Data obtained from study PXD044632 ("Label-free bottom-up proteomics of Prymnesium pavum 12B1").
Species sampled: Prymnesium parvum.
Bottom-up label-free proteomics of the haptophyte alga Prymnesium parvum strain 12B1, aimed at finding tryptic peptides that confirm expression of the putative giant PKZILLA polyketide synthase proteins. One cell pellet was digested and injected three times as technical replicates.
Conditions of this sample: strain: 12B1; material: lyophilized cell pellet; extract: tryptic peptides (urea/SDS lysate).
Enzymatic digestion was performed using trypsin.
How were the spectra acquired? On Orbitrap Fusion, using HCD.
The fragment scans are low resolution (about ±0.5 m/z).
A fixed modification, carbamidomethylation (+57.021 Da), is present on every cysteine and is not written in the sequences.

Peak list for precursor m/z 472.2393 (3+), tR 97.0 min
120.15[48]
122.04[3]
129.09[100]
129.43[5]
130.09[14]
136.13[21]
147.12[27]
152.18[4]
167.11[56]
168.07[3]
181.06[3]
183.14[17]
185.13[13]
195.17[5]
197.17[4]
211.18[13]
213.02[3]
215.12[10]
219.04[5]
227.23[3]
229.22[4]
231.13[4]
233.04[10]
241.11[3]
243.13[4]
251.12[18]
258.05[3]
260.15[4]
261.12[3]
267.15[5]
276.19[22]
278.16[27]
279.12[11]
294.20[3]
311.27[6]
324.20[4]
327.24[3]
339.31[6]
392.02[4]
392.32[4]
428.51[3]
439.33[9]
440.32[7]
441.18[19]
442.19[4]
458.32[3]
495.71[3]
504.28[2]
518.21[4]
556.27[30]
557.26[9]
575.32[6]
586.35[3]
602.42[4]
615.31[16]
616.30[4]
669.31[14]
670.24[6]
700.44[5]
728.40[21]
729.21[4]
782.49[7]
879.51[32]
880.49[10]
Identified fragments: 147.12 y1+ +K; 278.16 y2+ +M; 441.18 y3+ +Y; 556.27 y4+ +D; 669.31 y5+ +L; 782.49 y6+ +L; 879.51 y7+ +P; 504.28 y8++ +K; 129.09 y1-H2O+; 260.15 y2-H2O+; 243.13 b2-H2O+; 518.21 b4-H2O+; 615.31 b5-H2O+; 728.40 b6-H2O+; 233.04 a2+; 120.15 Imm-F; 136.13 Imm-Y; 442.19 y3+ isotope; 557.26 y4+ isotope; 670.24 y5+ isotope; 729.21 b6-H2O+ isotope; 880.49 y7+ isotope
Likeliest peptide: EMFKPLLDYMK (prob. 99%)
Mods: none; Elemental formula: C66H103N13O17S2; Monoisotopic mass: 1413.7036 Da; Intensity explained: 58%; Cleavages seen: 8 of 10; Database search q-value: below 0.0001; Protein's organism: Prymnesium parvum; Precursor neutral mass: 1413.696 Da; Stretches of unproven order: E1-F3